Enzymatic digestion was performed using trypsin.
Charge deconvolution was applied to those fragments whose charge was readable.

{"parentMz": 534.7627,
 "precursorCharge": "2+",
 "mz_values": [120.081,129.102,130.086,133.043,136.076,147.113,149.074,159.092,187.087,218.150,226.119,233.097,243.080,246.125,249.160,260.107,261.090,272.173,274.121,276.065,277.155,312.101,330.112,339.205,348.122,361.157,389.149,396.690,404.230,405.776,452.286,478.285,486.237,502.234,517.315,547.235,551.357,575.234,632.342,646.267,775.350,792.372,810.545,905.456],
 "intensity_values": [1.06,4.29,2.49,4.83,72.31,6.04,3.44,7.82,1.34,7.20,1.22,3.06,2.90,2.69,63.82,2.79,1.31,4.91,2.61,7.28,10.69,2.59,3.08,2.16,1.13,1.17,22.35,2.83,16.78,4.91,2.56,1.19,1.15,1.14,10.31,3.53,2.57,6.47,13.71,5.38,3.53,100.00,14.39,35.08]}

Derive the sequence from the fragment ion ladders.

The precursor at m/z 534.7627 with charge 2+ has a neutral mass of 1067.511 Da.

Here is the y series, read from the C-terminus and starting from water plus a proton (19.018):
y1 147.113: +128.095 = K
y2 218.150: +71.037 = A
y3 404.230: +186.080 = W
y4 517.315: +113.085 = L/I
y5 632.342: +115.027 = D
y6 792.372: +160.030 = C(+57.02)
y7 905.456: +113.084 = L/I
Gap between the last y ion and the whole peptide (MH+): 163.06 = Y

The peptide in the match is YLC[Carbamidomethyl]DLWAK, at 1067.511 Da by calculation. The ladders do not distinguish L from I.

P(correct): 99%
Fragment assignments: 129.10: y1-H2O | 130.09: y1-NH3 | 133.04: Imm-C(cam) | 136.08: Imm-Y | 147.11: y1 | 159.09: Imm-W | 218.15: y2 | 249.16: a2 | 274.12: internal-LC[Carbamidomethyl] | 276.07: internal-C[Carbamidomethyl]D | 277.16: b2 | 389.15: internal-LC[Carbamidomethyl]D | 396.69: y6++ | 404.23: y3 | 486.24: internal-DLWA | 502.23: internal-LC[Carbamidomethyl]DL | 517.32: y4 | 632.34: y5 | 775.35: y6-NH3 | 792.37: y6 | 905.46: y7